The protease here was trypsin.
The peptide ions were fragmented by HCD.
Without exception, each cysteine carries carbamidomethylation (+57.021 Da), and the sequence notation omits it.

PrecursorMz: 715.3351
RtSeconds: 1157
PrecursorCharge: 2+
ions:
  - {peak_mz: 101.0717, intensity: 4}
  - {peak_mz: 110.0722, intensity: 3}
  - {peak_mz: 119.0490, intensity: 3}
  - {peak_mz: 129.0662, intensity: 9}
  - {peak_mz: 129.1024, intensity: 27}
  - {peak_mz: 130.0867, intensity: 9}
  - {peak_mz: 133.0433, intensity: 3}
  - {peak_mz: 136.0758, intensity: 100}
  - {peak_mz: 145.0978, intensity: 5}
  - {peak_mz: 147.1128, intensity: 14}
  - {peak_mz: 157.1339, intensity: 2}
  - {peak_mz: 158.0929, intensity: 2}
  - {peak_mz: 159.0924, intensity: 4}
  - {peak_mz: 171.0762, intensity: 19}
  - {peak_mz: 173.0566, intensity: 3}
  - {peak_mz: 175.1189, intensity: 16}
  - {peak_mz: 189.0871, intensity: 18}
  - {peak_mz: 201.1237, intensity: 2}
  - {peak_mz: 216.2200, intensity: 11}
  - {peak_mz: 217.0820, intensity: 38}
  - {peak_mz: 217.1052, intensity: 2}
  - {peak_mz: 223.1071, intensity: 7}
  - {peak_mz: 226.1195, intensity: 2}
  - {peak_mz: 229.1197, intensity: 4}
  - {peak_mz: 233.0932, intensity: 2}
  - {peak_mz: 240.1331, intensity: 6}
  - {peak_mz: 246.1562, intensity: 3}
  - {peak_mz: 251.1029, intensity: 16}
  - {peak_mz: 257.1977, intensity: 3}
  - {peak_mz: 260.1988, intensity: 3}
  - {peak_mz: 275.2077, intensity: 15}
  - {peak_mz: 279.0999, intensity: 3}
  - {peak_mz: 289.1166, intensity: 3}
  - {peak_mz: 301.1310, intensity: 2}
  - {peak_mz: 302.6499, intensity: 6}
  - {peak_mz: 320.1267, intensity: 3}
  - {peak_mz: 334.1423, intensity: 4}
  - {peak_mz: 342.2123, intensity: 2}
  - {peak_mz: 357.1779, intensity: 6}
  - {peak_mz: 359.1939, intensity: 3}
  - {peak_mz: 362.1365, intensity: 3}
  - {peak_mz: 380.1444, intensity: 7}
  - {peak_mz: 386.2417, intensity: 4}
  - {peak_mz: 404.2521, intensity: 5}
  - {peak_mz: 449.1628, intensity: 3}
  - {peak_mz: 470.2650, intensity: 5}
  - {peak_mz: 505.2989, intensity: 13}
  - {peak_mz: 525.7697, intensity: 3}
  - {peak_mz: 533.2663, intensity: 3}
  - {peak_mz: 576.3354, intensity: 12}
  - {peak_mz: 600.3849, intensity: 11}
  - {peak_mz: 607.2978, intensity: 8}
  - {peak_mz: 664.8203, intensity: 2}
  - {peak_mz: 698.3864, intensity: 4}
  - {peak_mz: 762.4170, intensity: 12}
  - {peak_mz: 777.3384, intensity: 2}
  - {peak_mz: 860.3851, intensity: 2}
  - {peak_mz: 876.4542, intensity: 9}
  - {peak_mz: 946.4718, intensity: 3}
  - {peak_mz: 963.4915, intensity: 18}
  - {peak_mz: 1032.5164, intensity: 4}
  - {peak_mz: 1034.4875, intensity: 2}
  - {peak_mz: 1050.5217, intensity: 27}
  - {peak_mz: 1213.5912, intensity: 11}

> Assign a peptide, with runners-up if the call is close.
1. TDYSSNWATEKK	confident, 99%

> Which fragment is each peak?
imm(Y): 136.08
b2+: 217.08
y1-H2O+: 129.10
y9+: 1050.52
a2+: 189.09
y8+: 963.49
internal YS: 251.10
y2+: 275.21
y1+: 147.11
y4+: 505.30
y5+: 576.34
y6+: 762.42
y10+: 1213.59
y7+: 876.45
y1-NH3+: 130.09
y10++: 607.30
internal YS-CO: 223.11
b3+: 380.14
y3+: 404.25
imm(W): 159.09
y9-H2O+: 1032.52
y3-H2O+: 386.24
y9++: 525.77
y2-H2O+: 257.20
internal DY: 279.10
y8-NH3+: 946.47
b3-H2O+: 362.14
internal SSN: 289.12
b4-H2O+: 449.16
internal TEK: 359.19
internal YS-H2O: 233.09
internal NW: 301.13

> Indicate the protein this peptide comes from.
Probable imidazolonepropionase (EmuJ_001045500, A0A068YKP8), residues 165 to 176.

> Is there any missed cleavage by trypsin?
1 skipped, after K11.

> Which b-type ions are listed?
b2 and b3.